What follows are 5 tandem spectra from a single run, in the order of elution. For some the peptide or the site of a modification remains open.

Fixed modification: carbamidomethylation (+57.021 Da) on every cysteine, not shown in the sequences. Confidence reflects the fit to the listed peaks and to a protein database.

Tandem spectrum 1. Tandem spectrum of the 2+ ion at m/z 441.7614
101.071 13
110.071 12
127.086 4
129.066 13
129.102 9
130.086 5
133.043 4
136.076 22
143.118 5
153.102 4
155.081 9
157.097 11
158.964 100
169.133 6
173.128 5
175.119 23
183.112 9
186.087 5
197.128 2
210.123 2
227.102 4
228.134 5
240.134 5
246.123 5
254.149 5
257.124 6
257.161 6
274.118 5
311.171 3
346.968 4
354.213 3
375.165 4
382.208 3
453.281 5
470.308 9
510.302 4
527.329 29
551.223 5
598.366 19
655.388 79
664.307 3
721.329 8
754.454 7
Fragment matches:
y1 175.119
y6 655.388
y7 754.454
b2 228.134
b2-H2O 210.123
a1 101.071
int. VGP 254.149
Candidate sequences:
1) QVLNVGPR, probability 30%
2) something else, probability 70%
Precursor neutral mass: 881.508 Da

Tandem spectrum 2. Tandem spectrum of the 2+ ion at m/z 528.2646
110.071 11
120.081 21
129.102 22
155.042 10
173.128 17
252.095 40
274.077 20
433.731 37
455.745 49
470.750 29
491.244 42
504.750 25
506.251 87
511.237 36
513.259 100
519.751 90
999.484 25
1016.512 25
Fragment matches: none made
Candidate sequences: not identified
Precursor neutral mass: 1054.515 Da

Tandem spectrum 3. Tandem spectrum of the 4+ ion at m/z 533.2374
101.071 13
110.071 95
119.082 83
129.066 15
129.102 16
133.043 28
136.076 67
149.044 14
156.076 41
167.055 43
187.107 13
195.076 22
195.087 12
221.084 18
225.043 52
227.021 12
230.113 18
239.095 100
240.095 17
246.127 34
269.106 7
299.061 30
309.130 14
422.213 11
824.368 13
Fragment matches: none made
Candidate sequences: no peptide assigned
Precursor neutral mass: 2128.920 Da

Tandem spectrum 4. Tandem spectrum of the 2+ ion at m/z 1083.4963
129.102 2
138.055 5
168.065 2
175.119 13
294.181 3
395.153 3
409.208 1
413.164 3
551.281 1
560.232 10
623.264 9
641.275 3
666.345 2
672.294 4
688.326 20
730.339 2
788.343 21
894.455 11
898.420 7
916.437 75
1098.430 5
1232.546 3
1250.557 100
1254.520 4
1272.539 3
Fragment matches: none made
Candidate sequences: unassigned
Precursor neutral mass: 2164.978 Da

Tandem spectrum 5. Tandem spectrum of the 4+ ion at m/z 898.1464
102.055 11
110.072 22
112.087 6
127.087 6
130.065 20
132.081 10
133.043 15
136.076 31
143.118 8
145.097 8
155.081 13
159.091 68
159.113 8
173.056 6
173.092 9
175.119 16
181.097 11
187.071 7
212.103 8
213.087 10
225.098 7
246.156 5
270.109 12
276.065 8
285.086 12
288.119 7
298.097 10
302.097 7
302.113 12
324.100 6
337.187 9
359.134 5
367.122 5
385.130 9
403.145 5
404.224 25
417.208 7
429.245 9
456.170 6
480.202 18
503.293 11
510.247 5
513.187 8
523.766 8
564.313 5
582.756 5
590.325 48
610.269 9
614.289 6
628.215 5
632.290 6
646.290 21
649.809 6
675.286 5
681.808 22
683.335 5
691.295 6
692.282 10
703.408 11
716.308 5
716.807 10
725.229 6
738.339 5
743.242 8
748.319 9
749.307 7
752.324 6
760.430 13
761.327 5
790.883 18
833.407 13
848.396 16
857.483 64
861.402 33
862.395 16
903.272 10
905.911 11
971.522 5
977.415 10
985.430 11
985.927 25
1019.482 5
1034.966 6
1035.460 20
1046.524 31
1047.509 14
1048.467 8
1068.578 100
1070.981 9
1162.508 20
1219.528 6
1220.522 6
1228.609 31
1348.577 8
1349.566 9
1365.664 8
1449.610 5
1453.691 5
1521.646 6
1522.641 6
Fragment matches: none made
Candidate sequences: unassigned
Precursor neutral mass: 3588.556 Da

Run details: The sample was taken from Mus musculus. The study used heparin affinity proteomics to identify heparin-binding proteins in pancreas and plasma of normal mice and mice with caerulein-induced acute pancreatitis. This dataset covers the heparin-bound fraction of plasma from normal mice and mice with acute pancreatitis. Protein digestion was performed with trypsin. Mass spectrometer used: Q Exactive.